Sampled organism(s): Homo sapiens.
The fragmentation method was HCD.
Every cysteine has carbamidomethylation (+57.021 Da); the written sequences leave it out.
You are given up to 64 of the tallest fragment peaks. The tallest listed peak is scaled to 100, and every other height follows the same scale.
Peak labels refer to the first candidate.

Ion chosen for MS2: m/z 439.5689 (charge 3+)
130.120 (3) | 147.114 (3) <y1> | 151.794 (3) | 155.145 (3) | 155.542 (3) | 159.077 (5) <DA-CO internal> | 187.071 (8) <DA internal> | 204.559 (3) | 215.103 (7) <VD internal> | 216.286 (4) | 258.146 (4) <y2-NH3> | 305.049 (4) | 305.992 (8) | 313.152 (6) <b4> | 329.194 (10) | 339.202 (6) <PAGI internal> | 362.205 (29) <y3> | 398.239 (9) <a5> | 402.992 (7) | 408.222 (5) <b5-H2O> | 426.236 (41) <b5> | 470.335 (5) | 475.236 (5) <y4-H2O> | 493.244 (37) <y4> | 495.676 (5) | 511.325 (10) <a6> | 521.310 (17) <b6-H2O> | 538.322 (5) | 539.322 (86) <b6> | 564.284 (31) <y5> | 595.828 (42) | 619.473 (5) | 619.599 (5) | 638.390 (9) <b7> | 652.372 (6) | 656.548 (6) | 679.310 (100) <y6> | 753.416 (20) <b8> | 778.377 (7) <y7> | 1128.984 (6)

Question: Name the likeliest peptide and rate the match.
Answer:
1. SPAGILVDAMSQK	99%

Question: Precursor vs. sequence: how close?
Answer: Compared with the calculated m/z (439.5675), the error amounts to +3.2 ppm.

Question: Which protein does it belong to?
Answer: Signal transducer and activator of transcription 5A (STAT5A, P42229), residues 128 to 140.